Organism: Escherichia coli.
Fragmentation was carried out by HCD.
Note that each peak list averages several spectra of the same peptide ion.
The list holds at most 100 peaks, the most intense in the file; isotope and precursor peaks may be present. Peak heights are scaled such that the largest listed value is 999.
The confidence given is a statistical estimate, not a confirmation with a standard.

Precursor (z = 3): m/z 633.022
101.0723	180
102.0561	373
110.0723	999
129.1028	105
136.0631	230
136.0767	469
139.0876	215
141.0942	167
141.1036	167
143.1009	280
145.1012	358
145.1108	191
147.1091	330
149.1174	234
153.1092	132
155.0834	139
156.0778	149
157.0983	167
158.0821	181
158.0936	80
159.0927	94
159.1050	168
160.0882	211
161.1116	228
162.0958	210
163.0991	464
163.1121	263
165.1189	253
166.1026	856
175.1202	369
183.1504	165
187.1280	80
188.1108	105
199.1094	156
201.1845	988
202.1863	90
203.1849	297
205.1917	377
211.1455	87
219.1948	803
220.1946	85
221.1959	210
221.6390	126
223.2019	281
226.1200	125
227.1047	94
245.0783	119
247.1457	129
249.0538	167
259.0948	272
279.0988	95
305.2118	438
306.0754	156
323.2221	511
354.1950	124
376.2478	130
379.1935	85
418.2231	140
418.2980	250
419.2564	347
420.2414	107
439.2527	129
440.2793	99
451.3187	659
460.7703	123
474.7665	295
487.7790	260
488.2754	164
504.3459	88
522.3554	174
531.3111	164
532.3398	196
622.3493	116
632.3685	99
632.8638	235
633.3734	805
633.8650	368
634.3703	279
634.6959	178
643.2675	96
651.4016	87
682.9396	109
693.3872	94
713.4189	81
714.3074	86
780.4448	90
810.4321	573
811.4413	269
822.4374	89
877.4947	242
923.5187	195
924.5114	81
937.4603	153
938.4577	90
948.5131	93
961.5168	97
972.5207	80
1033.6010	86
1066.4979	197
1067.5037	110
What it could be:
1. (itraq8)-NLYDLPPEEAK(itraq8) (99%)
Modifications: an iTRAQ 8-plex tag on the N-terminus and an iTRAQ 8-plex tag on K11; Chemical formula: C72[13C]14H137N19[15N]2O26; Calculated monoisotopic mass: 1896.0454 Da; Share of listed intensity explained: 21%; Bond coverage: 9 of 10; Protein: Glutamine synthetase (glnA, P0A9C5); Taxon: Escherichia coli
Peaks accounted for:
m/z 451.3187: y1
m/z 810.4321: b4
m/z 136.0767: Imm-Y
m/z 305.2118: intact tag
m/z 102.0561: Imm-E
m/z 419.2564: b1
m/z 811.4413: b4 isotope
m/z 487.7790: y6++
m/z 877.4947: y5
m/z 532.3398: b2
m/z 923.5187: b5
m/z 522.3554: y2
m/z 488.2754: y6++ isotope
m/z 439.2527: y5++
m/z 780.4448: y4
m/z 504.3459: a2
m/z 651.4016: y3
m/z 924.5114: b5 isotope